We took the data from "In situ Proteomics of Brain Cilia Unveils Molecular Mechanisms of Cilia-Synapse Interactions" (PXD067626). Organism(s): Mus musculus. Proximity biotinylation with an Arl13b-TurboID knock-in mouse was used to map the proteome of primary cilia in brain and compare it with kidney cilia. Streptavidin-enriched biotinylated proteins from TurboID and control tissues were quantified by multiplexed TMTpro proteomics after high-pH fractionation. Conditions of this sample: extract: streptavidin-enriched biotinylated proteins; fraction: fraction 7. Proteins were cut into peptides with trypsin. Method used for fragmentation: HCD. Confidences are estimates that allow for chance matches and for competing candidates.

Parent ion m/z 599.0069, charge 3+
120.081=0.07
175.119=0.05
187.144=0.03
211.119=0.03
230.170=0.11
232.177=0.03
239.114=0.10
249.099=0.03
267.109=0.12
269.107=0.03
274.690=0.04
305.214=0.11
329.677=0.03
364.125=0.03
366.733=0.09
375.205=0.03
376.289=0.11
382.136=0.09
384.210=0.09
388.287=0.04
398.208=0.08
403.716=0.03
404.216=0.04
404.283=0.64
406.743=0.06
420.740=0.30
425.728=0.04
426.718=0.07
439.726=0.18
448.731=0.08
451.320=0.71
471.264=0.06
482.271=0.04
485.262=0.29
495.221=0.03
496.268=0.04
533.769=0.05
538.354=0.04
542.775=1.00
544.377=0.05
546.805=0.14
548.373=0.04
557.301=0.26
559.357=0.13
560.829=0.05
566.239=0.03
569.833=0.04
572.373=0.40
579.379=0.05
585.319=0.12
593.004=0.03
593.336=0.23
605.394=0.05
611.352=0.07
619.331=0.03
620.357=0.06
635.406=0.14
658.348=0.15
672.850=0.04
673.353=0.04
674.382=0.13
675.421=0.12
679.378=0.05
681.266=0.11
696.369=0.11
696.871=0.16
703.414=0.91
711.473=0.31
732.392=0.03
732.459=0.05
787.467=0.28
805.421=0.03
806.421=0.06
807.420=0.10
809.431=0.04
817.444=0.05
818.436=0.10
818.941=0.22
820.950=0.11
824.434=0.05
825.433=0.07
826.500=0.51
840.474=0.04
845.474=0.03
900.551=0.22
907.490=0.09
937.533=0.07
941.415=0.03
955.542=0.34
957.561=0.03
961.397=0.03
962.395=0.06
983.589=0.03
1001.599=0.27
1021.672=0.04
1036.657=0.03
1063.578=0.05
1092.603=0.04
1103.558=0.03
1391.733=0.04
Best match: [+304.2071]-VPAMHEDLFK[+304.2071]
ID confidence: near certain, 99%
Chemical formula: C70[13C]14H133N15[15N]4O21S | Calculated monoisotopic mass: 1793.9995 Da | Bond coverage: 7 of 9 | Source protein: Evolutionarily conserved signaling intermediate in Toll pathway, mitochondrial (Ecsit, Q9QZH6) | Protein positions: 68-77 | Species: Mus musculus | Precursor neutral mass: 1793.999 Da
Assignments: 120.081 -> immonium F | 239.114 -> int HE-CO | 249.099 -> int HE-H2O | 267.109 -> int HE | 269.107 -> int MH | 305.214 -> whole tag | 364.125 -> int HED-H2O | 376.289 -> a1+ | 382.136 -> int HED | 404.283 -> b1+ | 420.740 -> b5++ | 451.320 -> y1+ | 485.262 -> b6++ | 495.221 -> int HEDL | 533.769 -> b7-H2O++ | 542.775 -> b7++ | 544.377 -> a3+ | 546.805 -> y6++ | 566.239 -> int PAMHE | 572.373 -> b3+ | 593.004 -> precursor-H2O+++ | 593.336 -> precursor-NH3+++ | 672.850 -> b9++ | 673.353 -> b9++ isotope | 675.421 -> a4+ | 681.266 -> int PAMHED | 696.369 -> y9++ | 696.871 -> y9++ isotope | 703.414 -> b4+ | 711.473 -> y3+ | 826.500 -> y4+ | 840.474 -> b5+ | 937.533 -> y5-H2O+ | 955.542 -> y5+ | 1092.603 -> y6+ | 1391.733 -> y9+